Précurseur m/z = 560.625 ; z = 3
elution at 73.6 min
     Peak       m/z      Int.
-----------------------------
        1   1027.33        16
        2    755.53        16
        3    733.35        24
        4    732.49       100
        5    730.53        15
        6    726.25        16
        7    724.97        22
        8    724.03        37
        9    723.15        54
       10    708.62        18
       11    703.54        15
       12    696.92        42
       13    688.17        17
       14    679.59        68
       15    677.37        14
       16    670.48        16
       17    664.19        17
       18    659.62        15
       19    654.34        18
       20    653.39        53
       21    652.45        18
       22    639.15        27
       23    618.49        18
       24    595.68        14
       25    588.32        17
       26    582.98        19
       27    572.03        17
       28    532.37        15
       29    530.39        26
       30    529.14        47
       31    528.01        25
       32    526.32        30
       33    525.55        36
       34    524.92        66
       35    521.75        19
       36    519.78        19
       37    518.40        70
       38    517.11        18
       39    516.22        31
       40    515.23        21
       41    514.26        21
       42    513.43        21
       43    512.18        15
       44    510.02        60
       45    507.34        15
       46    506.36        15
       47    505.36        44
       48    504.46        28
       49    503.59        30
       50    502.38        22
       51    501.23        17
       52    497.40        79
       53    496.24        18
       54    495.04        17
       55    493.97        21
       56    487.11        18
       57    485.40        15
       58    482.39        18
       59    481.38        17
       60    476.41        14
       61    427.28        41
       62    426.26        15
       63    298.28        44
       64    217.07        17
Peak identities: 298.28 y2 +LR[+10.0083]; 427.28 y3 +E; 653.39 y5 +IL; 696.92 y12²⁺; 732.49 y13²⁺ +A; 217.07 b2 +SE; 1027.33 b10; 514.26 b10²⁺; 505.36 b10-H2O²⁺; 618.49 b12-H2O²⁺; 654.34 y5 isotope
First choice: SEADSDK[+8.0142]NATILELR[+10.0083]
Confidence: 99%
Theoretical neutral mass: 1678.8493 Da
Matched intensity: 23%
Residues whose order the peaks leave open: S1-E2, D4-T10, L14-R15

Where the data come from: Taxon: Homo sapiens. Conditions of this sample: strain: RPE-1; material: cell lysate; extract: GFP nanotrap immunoprecipitation; silac channels: GFP (light), GFP-SNX3 (medium), GFP-SNX12 (heavy). Protease used: trypsin. Fragmentation was carried out by CID, with LTQ Orbitrap Velos as the instrument. MS2 resolution: low (0.5 m/z tolerance).